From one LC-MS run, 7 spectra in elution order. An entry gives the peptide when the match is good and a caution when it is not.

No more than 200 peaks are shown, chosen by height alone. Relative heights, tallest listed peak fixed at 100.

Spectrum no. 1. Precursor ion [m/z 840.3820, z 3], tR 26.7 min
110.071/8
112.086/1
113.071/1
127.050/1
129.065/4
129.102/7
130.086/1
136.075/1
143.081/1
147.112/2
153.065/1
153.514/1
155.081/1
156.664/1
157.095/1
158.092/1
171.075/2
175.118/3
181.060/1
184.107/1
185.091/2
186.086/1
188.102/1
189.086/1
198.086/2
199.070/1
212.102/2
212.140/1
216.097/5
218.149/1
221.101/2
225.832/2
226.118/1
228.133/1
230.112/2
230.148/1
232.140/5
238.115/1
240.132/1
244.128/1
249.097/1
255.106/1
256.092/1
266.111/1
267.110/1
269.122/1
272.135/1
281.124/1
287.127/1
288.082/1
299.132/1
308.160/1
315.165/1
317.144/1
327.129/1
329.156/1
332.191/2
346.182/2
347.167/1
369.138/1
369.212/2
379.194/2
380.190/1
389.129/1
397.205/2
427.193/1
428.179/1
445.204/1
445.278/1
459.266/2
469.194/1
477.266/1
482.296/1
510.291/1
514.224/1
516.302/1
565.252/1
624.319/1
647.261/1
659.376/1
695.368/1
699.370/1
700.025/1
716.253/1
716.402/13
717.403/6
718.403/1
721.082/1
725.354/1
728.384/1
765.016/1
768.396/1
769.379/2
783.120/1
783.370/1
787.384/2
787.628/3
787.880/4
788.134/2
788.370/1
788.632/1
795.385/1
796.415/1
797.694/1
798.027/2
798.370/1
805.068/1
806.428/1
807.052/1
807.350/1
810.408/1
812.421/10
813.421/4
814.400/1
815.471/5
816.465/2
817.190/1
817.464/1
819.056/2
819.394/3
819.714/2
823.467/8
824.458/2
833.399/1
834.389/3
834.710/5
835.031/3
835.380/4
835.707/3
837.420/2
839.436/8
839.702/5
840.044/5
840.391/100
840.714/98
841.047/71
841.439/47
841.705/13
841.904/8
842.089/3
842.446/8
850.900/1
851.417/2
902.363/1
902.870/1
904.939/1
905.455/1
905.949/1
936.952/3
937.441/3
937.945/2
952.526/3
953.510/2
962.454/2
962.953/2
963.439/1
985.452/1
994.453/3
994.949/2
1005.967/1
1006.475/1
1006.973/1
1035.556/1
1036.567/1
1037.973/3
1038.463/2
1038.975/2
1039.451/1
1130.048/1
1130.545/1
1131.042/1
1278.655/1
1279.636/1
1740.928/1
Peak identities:
y1 175.118
y2 232.140
y3 346.182
y4 459.266
y6 659.376
y7 716.402
y8 815.471
y9 952.526
y15 2+ 851.417
y17 2+ 937.441
y18 2+ 994.453
y19 2+ 1037.973
y22 3+ 797.694
b2 129.065
b3 230.112
b5 445.204
b17 2+ 902.363
y1-NH3 158.092
y3-NH3 329.156
y7-NH3 699.370
y12-CH4SO 1279.636
y18-CH4SO 2+ 962.454
y18-H2O 2+ 985.452
y19-CH4SO 2+ 1005.967
b3-H2O 212.102
b4-NH3 327.129
b5-H2O 427.193
b5-NH3 428.179
b6-H2O 514.224
precursor-CH4SO 3+ 819.056
precursor-H2O 3+ 834.389
precursor-NH3 3+ 834.710
int VGS-H2O 226.118
int VGS 244.128
int TNT-H2O 299.132
int TNT 317.144
imm H 110.071
imm R-NH3 112.086
y7 M+1 717.403
y7 M+2 718.403
y22 3+ M+1 798.027
precursor-CH4SO 3+ M+1 819.394
b17 2+ M+1 902.870
y17 2+ M+1 937.945
y18-CH4SO 2+ M+1 962.953
y18 2+ M+1 994.949
y19-CH4SO 2+ M+1 1006.475
y19-CH4SO 2+ M+2 1006.973
Possible peptides:
* GATNTSNGDTKEN[Deamidated]EM[Oxidation]HVGSLLNGR, probability 0.65
* GATNTSN[Deamidated]GDTKENEM[Oxidation]HVGSLLNGR, probability 0.25
The fragments leave the site open.

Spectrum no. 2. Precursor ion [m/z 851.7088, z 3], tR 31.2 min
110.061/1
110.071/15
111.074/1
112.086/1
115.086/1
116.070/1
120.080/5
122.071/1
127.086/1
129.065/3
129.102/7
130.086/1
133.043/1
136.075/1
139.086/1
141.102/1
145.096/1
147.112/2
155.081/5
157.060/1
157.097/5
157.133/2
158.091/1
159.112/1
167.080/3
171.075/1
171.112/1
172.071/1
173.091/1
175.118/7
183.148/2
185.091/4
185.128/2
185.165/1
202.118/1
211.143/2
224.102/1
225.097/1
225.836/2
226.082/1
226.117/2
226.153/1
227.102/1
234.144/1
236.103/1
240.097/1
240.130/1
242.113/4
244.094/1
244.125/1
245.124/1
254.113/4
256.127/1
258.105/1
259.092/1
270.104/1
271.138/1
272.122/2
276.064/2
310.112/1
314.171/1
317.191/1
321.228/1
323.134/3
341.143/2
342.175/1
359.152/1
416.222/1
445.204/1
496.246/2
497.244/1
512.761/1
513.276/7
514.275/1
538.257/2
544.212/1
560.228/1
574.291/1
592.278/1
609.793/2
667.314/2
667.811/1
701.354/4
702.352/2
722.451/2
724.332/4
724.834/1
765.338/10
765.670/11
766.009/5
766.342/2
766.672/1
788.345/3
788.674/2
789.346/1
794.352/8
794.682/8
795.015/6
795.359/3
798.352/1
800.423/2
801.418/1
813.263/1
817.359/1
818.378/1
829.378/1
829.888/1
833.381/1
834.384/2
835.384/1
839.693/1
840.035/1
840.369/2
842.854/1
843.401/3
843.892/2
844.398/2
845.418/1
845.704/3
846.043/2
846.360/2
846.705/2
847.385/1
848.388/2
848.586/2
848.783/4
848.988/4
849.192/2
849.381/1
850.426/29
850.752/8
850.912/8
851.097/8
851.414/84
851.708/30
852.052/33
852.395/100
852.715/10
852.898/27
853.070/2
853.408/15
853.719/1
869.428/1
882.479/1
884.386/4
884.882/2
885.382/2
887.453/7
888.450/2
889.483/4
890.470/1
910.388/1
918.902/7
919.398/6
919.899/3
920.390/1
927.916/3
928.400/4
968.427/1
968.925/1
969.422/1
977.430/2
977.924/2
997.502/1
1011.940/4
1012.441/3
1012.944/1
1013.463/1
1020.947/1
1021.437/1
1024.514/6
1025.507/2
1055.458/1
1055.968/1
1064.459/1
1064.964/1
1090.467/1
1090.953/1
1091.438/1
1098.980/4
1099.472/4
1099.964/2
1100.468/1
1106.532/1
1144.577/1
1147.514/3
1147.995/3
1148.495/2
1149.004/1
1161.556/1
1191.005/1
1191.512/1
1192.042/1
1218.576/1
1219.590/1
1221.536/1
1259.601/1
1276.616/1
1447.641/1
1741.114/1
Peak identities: no assignments
Possible peptides: unidentified

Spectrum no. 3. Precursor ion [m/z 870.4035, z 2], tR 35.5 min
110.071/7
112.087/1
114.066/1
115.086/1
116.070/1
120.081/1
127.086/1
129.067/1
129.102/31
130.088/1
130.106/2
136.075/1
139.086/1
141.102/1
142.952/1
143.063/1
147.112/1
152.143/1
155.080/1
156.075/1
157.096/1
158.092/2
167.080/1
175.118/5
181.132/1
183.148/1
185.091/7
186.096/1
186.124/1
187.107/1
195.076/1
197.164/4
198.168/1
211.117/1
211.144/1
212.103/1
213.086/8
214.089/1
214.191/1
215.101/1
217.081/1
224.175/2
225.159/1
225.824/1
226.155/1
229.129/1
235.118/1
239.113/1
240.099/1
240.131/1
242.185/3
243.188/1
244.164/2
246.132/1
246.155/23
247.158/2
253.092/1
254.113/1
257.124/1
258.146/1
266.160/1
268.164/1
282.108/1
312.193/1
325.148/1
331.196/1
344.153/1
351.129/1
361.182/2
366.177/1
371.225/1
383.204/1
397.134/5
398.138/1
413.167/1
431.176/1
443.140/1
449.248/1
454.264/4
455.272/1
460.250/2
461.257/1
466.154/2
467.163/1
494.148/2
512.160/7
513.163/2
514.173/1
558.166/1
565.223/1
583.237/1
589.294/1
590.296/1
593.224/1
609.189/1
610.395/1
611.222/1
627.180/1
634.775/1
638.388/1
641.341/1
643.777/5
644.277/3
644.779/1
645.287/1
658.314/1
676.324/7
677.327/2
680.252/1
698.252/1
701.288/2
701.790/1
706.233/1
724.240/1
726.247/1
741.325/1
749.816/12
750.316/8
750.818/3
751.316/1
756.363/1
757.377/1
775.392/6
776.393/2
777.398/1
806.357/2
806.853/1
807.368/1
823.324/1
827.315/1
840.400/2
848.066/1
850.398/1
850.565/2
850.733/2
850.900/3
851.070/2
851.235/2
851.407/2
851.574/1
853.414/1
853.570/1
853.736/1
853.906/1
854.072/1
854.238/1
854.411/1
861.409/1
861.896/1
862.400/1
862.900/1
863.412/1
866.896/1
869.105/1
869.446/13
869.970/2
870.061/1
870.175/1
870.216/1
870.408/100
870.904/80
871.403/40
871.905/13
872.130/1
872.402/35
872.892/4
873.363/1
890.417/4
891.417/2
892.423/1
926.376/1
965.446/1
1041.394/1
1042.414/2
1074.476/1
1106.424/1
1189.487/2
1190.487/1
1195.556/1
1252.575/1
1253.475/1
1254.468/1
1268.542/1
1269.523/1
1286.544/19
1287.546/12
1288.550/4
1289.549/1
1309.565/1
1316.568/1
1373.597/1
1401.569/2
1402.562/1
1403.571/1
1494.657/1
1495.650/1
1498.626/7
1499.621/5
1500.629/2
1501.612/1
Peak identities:
y1 175.118
y2 246.155
y3 361.182
y4 460.250
y5 589.294
y6 676.324
y7 775.392
y8 890.417
y10 1074.476
y11 1189.487
y12 1286.544
y12 2+ 643.777
y13 1401.569
y13 2+ 701.288
y14 1498.626
y14 2+ 749.816
y15 2+ 806.357
b2 242.185
b4 454.264
b8 850.398
b14 1494.657
y1-NH3 158.092
y2-NH3 229.129
y3-NH3 344.153
y6-H2O 658.314
y7-H2O 757.377
y12-H2O 1268.542
y12-NH3 1269.523
y12-H2O 2+ 634.775
b2-H2O 224.175
b2-NH3 225.159
a2 214.191
precursor-NH3 2+ 861.896
precursor 2+ 870.408
int IP-CO 183.148
int PD-CO 185.091
int VS 187.107
int IP 211.144
int PD 213.086
int DV 215.101
int SE 217.081
int PDSD[Dehydrated] 397.134
int DVSE 431.176
int PDSD[Dehydrated]D 512.160
imm R-NH3 112.087
int PD-CO M+1 186.096
int PD M+1 214.089
b2 M+1 243.188
y2 M+1 247.158
int PDSD[Dehydrated] M+1 398.138
b4 M+1 455.272
y4 M+1 461.257
int PDSD[Dehydrated]D M+1 513.163
y5 M+1 590.296
y12 2+ M+1 644.277
y12 2+ M+2 644.779
y12 2+ M+3 645.287
y6 M+1 677.327
y13 2+ M+1 701.790
y14 2+ M+1 750.316
y14 2+ M+2 750.818
y14 2+ M+3 751.316
y7 M+1 776.393
y7 M+2 777.398
y15 2+ M+1 806.853
precursor-NH3 2+ M+1 862.400
precursor-NH3 2+ M+2 862.900
precursor 2+ M+1 870.904
precursor 2+ M+2 871.403
precursor 2+ M+3 871.905
y8 M+1 891.417
y8 M+2 892.423
y11 M+1 1190.487
y12 M+1 1287.546
y12 M+2 1288.550
y12 M+3 1289.549
y13 M+1 1402.562
y13 M+2 1403.571
b14 M+1 1495.650
y14 M+1 1499.621
y14 M+2 1500.629
Possible peptides:
* KIPDPDSD[Dehydrated]DVSEVDAR, probability 0.35
* KIPDPD[Dehydrated]SDDVSEVDAR, probability 0.30
* KIPDPDS[Dehydrated]DDVSEVDAR, probability 0.20
The fragments leave the site open.

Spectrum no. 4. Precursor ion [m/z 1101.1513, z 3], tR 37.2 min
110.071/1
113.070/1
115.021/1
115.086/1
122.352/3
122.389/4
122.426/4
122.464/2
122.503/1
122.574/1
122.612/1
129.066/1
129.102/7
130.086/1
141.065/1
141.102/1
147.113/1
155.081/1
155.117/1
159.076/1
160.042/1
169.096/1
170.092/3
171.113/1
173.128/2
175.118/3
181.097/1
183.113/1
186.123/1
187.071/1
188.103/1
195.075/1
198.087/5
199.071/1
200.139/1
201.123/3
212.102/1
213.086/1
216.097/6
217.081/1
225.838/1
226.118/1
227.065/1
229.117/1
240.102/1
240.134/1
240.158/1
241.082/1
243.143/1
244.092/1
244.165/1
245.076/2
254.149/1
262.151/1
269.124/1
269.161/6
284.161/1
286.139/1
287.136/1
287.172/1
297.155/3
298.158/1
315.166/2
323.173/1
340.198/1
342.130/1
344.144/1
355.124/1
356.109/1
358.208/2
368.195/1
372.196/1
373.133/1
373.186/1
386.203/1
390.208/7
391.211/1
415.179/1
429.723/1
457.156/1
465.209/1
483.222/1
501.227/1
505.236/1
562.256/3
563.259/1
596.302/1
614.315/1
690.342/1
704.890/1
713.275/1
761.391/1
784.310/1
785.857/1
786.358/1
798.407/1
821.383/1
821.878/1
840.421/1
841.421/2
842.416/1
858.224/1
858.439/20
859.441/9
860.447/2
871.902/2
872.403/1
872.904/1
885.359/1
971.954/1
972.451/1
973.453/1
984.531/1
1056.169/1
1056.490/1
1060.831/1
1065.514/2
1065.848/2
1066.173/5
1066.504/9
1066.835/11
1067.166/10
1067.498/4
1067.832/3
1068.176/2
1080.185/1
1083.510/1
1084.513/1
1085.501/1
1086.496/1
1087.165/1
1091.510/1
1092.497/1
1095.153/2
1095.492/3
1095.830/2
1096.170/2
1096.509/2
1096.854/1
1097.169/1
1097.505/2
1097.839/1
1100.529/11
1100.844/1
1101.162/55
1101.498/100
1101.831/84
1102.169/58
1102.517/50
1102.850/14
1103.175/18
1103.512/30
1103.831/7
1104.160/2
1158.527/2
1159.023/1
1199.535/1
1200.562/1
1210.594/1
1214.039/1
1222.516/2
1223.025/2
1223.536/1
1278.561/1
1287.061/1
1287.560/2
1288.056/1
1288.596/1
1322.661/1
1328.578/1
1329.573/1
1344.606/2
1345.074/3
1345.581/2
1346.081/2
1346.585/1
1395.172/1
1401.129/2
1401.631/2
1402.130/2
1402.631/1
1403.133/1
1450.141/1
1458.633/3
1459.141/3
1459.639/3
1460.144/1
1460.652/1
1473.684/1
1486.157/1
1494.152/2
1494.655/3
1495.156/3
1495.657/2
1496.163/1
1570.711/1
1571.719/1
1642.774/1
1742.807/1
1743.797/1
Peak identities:
y1 175.118
y2 262.151
y3 390.208
y4 505.236
y5 562.256
y6 690.342
y7 761.391
y8 858.439
y8 2+ 429.723
y11 1199.535
y12 1328.578
y15 1570.711
y15 2+ 785.857
y16 2+ 821.383
y17 1742.807
y17 2+ 871.902
y19 2+ 971.954
y22 2+ 1158.527
y24 2+ 1287.061
y26 2+ 1401.129
y27 2+ 1458.633
y28 2+ 1494.152
b3 216.097
b4 315.166
b5 386.203
b6 501.227
b7 614.315
b24 2+ 1222.516
y2-H2O 2+ 122.574
y3-H2O 372.196
y3-NH3 373.186
y8-H2O 840.421
y8-NH3 841.421
y10-NH3 1085.501
y21-NH3 2+ 1092.497
y23-NH3 2+ 1214.039
y24-NH3 2+ 1278.561
y27-NH3 2+ 1450.141
b3-H2O 198.087
b4-H2O 297.155
b5-H2O 368.195
b6-H2O 483.222
b7-H2O 596.302
a3 188.103
a4 287.172
a5 358.208
precursor-H2O 3+ 1095.153
precursor 3+ 1101.162
int AG 129.066
int GT-H2O 141.065
int PA-CO 141.102
int GT 159.076
int PA 169.096
int VA 171.113
int TV-CO 173.128
int TV-H2O 183.113
int GK 186.123
int AD 187.071
int ED[Dehydrated]-CO 199.071
int AK 200.139
int TV 201.123
int DP 213.086
int DE-CO 217.081
int ED[Dehydrated] 227.065
int DL 229.117
int GGK 243.143
int QD 244.092
int DE 245.076
int VAD 286.139
int TAGG 287.136
int EDP 342.130
int DLD 344.144
int DEQ-H2O 355.124
int ED[Dehydrated]E 356.109
int DEQ 373.133
int ADLD 415.179
b4-H2O M+1 298.158
y3 M+1 391.211
y5 M+1 563.259
y15 2+ M+1 786.358
y16 2+ M+1 821.878
y8-NH3 M+1 842.416
y8 M+1 859.441
y8 M+2 860.447
y17 2+ M+1 872.403
y17 2+ M+2 872.904
y19 2+ M+1 972.451
y10-NH3 M+1 1086.496
precursor-H2O 3+ M+1 1095.492
precursor-H2O 3+ M+2 1095.830
precursor-H2O 3+ M+3 1096.170
precursor 3+ M+1 1101.498
precursor 3+ M+2 1101.831
precursor 3+ M+3 1102.169
y22 2+ M+1 1159.023
b24 2+ M+1 1223.025
b24 2+ M+2 1223.536
y24 2+ M+1 1287.560
y24 2+ M+2 1288.056
y12 M+1 1329.573
y26 2+ M+1 1401.631
y26 2+ M+2 1402.130
y26 2+ M+3 1402.631
y27 2+ M+1 1459.141
y27 2+ M+2 1459.639
y27 2+ M+3 1460.144
y28 2+ M+1 1494.655
y28 2+ M+2 1495.156
y28 2+ M+3 1495.657
y15 M+1 1571.719
y17 M+1 1743.797
Possible peptides:
* GGTVADLDEQDEETVTAGGKED[Dehydrated]EDPAKGDQSR, probability 0.35
* GGTVADLDEQDEETVTAGGKEDED[Dehydrated]PAKGDQSR, probability 0.30
* GGTVADLDEQDEETVTAGGKE[Dehydrated]DEDPAKGDQSR, probability 0.15
* GGTVADLDEQDEETVTAGGKEDE[Dehydrated]DPAKGDQSR, probability 0.10
The fragments leave the site open.

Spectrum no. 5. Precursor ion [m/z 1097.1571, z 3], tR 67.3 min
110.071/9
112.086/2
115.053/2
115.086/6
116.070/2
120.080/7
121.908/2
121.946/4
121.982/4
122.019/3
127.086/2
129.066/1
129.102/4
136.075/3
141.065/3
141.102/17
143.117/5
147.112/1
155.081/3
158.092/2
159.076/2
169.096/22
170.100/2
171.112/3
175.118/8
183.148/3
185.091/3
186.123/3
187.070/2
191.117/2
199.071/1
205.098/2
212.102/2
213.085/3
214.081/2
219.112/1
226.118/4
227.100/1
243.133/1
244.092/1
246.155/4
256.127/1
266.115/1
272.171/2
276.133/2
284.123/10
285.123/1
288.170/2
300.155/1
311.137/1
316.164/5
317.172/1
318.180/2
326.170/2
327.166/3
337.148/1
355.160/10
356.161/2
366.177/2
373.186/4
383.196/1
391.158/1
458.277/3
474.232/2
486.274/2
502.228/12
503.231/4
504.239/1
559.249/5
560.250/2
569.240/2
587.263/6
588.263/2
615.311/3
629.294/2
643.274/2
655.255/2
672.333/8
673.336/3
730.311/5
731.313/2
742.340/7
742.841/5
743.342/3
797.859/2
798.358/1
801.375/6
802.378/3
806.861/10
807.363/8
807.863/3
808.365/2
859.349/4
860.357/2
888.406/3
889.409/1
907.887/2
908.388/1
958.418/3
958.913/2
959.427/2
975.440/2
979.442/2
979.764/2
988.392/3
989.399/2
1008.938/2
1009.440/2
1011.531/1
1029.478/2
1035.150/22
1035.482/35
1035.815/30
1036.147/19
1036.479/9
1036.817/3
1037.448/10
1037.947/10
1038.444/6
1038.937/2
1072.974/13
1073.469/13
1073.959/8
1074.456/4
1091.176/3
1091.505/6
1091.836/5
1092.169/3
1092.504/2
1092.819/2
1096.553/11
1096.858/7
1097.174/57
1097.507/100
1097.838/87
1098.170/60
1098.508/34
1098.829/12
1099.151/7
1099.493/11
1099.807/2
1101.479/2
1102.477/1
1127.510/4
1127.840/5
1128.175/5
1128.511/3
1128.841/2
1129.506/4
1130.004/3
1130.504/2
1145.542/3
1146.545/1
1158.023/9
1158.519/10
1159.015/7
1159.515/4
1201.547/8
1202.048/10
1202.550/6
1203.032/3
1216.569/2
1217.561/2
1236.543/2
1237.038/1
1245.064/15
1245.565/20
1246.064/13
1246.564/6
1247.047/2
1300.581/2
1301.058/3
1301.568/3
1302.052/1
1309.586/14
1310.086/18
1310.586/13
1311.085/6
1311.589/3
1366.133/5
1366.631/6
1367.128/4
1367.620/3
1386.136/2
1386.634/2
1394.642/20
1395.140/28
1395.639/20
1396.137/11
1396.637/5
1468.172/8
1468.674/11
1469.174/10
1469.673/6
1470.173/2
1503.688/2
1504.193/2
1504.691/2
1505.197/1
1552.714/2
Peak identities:
y1 175.118
y2 246.155
y6 643.274
y7 730.311
y8 859.349
y9 988.392
y10 1101.479
y11 2+ 629.294
y13 2+ 742.340
y14 2+ 806.861
y16 2+ 907.887
y17 2+ 958.418
y18 2+ 1008.938
y19 2+ 1037.448
y20 2+ 1072.974
y21 2+ 1129.506
y22 2+ 1158.023
y23 2+ 1201.547
y24 2+ 1245.064
y25 2+ 1309.586
y28 2+ 1468.172
y29 2+ 1503.688
b2 187.070
b3 284.123
b4 355.160
b5 502.228
b6 559.249
b7 672.333
b8 801.375
b9 888.406
b10 975.440
b12 1145.542
b13 1216.569
y1-NH3 158.092
y14-H2O 2+ 797.859
y24-NH3 2+ 1236.543
y25-H2O 2+ 1300.581
y25-NH3 2+ 1301.058
b3-H2O 266.115
b4-H2O 337.148
a2 159.076
a3 256.127
a4 327.166
a5 474.232
int AG 129.066
int PA-CO 141.102
int GL-CO 143.117
int PA 169.096
int GL 171.112
int DP-CO 185.091
int AF-CO 191.117
int FG 205.098
int DP 213.085
int AF 219.112
int LE 243.133
int AFG 276.133
int GLE 300.155
int PAF 316.164
int FGL 318.180
int PAFG 373.186
int PAFGLE 615.311
imm R-NH3 112.086
imm F 120.080
int PA M+1 170.100
b3 M+1 285.123
b4 M+1 356.161
b5 M+1 503.231
b5 M+2 504.239
b6 M+1 560.250
b7 M+1 673.336
y7 M+1 731.313
y13 2+ M+1 742.841
y13 2+ M+2 743.342
y14-H2O 2+ M+1 798.358
b8 M+1 802.378
y14 2+ M+1 807.363
y14 2+ M+2 807.863
y14 2+ M+3 808.365
y8 M+1 860.357
b9 M+1 889.409
y16 2+ M+1 908.388
y17 2+ M+1 958.913
y9 M+1 989.399
y18 2+ M+1 1009.440
y19 2+ M+1 1037.947
y19 2+ M+2 1038.444
y19 2+ M+3 1038.937
y20 2+ M+1 1073.469
y10 M+1 1102.477
y21 2+ M+1 1130.004
y21 2+ M+2 1130.504
b12 M+1 1146.545
y22 2+ M+1 1158.519
y22 2+ M+2 1159.015
y22 2+ M+3 1159.515
y23 2+ M+1 1202.048
y23 2+ M+2 1202.550
y24-NH3 2+ M+1 1237.038
y24 2+ M+1 1245.565
y24 2+ M+2 1246.064
y24 2+ M+3 1246.564
y25-NH3 2+ M+1 1301.568
y25 2+ M+1 1310.086
y25 2+ M+2 1310.586
y25 2+ M+3 1311.085
y28 2+ M+1 1468.674
y28 2+ M+2 1469.174
y28 2+ M+3 1469.673
y29 2+ M+1 1504.193
y29 2+ M+2 1504.691
y29 2+ M+3 1505.197
Possible peptides:
* ADPAFGLESSGIAGTTSDEPERIEESGND[Dehydrated]EAR, probability 0.55
* ADPAFGLESSGIAGTTSDEPERIEESGNDE[Dehydrated]AR, probability 0.25
* ADPAFGLESSGIAGTTSDEPERIEES[Dehydrated]GNDEAR, probability 0.05
* something unlisted, probability 0.15
The fragments leave the site open.

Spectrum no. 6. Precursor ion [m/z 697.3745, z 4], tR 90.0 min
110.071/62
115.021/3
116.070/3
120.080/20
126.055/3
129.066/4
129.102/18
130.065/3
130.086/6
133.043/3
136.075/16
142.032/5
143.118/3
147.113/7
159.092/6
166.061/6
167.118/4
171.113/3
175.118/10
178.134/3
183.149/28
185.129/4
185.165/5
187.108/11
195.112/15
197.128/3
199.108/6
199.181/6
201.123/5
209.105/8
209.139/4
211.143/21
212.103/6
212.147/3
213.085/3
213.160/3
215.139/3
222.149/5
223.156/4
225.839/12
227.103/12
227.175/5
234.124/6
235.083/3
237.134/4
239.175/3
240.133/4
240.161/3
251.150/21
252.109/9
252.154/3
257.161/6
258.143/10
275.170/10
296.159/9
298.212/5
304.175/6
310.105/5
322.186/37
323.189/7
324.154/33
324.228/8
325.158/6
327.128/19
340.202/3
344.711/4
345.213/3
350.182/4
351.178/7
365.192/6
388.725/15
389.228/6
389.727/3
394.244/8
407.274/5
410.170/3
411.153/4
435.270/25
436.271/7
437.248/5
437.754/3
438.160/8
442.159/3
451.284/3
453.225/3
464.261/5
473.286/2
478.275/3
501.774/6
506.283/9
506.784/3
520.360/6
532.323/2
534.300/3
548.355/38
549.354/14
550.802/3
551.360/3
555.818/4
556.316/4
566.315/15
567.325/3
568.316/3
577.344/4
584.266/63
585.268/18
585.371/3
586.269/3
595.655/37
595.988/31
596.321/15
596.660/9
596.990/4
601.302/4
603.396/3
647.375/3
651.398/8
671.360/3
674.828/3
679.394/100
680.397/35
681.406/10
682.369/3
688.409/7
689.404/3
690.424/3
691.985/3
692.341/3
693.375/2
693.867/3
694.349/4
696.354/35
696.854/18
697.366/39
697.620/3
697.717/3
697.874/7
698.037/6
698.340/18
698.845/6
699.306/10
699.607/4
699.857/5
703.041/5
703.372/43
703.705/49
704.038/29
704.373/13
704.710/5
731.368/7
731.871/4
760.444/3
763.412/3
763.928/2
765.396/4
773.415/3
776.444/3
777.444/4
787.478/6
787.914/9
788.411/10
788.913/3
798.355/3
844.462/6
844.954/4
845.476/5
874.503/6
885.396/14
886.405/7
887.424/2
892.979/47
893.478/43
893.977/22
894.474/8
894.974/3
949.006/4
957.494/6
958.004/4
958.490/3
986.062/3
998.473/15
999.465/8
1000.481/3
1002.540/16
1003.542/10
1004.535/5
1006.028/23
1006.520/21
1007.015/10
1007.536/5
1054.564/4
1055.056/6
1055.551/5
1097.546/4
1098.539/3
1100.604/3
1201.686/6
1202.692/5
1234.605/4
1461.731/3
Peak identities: no assignments
Possible peptides: unknown

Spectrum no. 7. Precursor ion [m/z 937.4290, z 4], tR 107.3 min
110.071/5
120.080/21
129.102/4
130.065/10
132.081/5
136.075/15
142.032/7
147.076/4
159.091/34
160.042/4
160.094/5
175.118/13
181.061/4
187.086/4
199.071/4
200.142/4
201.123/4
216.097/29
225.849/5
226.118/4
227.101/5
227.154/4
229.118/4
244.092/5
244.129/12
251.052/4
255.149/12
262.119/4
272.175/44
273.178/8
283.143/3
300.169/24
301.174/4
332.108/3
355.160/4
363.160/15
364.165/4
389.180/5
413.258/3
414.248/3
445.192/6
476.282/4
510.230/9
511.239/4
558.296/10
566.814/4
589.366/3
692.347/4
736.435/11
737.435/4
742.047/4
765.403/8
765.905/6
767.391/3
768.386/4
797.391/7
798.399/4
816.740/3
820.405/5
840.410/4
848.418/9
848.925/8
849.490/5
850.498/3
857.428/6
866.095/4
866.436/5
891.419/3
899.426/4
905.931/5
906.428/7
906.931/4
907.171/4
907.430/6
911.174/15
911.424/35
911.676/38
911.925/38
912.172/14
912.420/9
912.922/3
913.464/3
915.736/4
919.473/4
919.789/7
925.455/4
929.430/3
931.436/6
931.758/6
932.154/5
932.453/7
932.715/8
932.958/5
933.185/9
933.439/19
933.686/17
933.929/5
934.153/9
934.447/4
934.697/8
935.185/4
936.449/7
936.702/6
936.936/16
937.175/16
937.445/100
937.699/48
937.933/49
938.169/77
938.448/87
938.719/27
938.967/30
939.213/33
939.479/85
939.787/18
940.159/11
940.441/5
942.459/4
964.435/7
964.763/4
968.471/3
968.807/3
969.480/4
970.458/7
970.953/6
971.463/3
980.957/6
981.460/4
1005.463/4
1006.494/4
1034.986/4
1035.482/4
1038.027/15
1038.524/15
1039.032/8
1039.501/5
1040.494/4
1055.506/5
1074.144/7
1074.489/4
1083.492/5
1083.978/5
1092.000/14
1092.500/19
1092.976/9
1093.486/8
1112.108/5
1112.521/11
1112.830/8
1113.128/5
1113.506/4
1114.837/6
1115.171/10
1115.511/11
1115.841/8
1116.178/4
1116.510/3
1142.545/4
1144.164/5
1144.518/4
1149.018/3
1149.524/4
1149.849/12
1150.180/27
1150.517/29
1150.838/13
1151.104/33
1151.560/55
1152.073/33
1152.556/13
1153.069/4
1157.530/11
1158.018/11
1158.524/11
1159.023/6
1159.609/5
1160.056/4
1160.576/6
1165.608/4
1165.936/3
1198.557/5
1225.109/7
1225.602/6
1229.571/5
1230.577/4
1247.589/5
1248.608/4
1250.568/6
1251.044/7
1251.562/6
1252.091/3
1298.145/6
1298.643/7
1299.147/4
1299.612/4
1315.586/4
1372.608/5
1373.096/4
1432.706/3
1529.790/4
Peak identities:
y1 175.118
y9 2+ 566.814
y13 2+ 848.418
y14 2+ 905.931
y15 2+ 970.458
y16 2+ 1034.986
y17 2+ 1092.000
y18 2+ 1157.530
y19 2+ 1250.568
y27 3+ 1149.849
b2 300.169
b3 413.258
b7 857.428
b10 1247.589
b26 3+ 1113.506
y9-NH3 2+ 558.296
y17-NH3 2+ 1083.492
y18-NH3 2+ 1149.018
b10-H2O 1229.571
a2 272.175
precursor-NH3 4+ 933.185
int DTD 332.108
int LDTD 445.192
imm F 120.080
imm Y 136.075
imm W 159.091
imm W M+1 160.094
a2 M+1 273.178
b2 M+1 301.174
y13 2+ M+1 848.925
y14 2+ M+1 906.428
y14 2+ M+2 906.931
y14 2+ M+3 907.430
precursor-NH3 4+ M+1 933.439
precursor-NH3 4+ M+2 933.686
precursor-NH3 4+ M+3 933.929
y15 2+ M+1 970.953
y15 2+ M+2 971.463
y16 2+ M+1 1035.482
y17 2+ M+1 1092.500
y18-NH3 2+ M+1 1149.524
y27 3+ M+1 1150.180
y27 3+ M+2 1150.517
b10-H2O M+1 1230.577
Possible peptides:
* WILDTDIFNEWMNEEDYE[Carbamidomethyl]VDENRKPVSFR, probability 0.15
* WILDTDIFNEWMNEEDYEVD[Carbamidomethyl]ENRKPVSFR, probability 0.10
* WILDTDIFNEWMNEEDYEVDENRK[Carbamidomethyl]PVSFR, probability 0.05
* something unlisted, probability 0.70
The fragments leave the site open.

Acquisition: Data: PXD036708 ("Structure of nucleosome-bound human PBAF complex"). Taxon: Homo sapiens. Structural study of the recombinant 13-subunit human PBAF chromatin remodeling complex bound to an in vitro acetylated nucleosome in the ADP-BeF3 state. Cross-linking mass spectrometry of the PBAF-nucleosome complex supported cryo-EM model building; the three runs are repeat injections of one cross-linked sample. Experimental condition: strain: Expi293F; material: purified recombinant PBAF complex bound to acetylated nucleosome; treatment: DSS cross-linking with ADP-BeF3. Digestion protease: trypsin. The fragmentation method was HCD, and the measurements were made on Q Exactive.